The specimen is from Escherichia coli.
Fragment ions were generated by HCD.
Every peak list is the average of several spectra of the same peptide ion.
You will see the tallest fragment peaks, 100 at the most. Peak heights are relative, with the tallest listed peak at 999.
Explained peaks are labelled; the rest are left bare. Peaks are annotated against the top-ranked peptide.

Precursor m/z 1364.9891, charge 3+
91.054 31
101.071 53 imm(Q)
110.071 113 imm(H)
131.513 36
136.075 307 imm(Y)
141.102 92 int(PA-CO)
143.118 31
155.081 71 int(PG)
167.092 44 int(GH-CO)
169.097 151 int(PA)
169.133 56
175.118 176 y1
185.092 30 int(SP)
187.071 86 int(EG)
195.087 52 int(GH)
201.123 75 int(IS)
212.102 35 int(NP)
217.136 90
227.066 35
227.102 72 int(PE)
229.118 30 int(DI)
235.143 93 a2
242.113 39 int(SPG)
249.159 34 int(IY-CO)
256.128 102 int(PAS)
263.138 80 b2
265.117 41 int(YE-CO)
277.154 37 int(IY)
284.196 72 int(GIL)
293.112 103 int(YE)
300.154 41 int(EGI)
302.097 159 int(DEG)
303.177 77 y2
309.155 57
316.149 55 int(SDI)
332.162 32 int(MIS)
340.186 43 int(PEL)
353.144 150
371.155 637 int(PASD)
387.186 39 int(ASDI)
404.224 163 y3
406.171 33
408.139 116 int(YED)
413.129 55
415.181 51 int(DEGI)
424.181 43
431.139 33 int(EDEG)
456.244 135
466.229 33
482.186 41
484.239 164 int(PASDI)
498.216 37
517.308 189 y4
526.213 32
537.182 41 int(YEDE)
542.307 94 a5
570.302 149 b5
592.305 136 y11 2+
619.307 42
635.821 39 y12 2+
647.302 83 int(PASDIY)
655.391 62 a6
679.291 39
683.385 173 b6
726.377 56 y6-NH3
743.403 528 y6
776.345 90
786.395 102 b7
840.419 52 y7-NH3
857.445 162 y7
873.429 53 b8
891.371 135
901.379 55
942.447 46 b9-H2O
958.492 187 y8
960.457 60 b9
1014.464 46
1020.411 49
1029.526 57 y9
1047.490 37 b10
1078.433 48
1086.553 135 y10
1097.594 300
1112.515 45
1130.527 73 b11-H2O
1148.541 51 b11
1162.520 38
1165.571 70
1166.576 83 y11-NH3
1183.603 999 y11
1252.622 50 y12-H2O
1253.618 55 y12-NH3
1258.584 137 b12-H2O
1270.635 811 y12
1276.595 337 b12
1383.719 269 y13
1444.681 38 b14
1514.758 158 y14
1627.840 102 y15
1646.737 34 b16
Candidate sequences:
1) YVIGHLCSSSTQPASDIYEDEGILMISPGATNPELTQR (high, 99%)
Modified residues: none | Molecular formula: C176H278N46O62S2 | Monoisotopic mass: 4091.9456 Da | Cleavages seen: 25 of 37 | Source protein: Leucine-specific-binding protein (livK, P04816) | Location: 95-132